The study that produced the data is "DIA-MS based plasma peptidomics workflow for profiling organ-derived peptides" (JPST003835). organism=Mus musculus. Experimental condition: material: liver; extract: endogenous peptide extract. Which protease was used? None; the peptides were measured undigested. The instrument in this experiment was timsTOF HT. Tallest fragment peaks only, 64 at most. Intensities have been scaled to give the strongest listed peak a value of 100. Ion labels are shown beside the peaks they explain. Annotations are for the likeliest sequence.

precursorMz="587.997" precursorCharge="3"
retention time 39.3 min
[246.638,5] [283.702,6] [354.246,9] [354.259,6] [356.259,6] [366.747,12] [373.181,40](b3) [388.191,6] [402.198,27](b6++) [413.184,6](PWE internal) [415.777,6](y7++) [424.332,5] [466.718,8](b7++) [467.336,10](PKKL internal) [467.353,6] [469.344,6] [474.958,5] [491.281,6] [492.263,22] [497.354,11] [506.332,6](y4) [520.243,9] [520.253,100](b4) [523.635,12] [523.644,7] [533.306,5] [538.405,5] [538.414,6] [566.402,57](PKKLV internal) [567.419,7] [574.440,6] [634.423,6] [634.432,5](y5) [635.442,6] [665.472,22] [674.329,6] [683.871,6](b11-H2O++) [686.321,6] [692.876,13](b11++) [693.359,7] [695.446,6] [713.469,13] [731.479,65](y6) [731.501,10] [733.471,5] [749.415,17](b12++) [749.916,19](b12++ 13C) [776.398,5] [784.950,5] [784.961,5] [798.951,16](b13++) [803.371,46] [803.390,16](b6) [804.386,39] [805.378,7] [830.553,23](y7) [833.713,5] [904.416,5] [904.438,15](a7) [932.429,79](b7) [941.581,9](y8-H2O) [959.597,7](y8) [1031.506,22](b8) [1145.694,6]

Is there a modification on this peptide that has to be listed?
Modifications to report: none.

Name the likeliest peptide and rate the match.
RSEFPWEVPKKLVF
How sure: confident
Next best: nothing close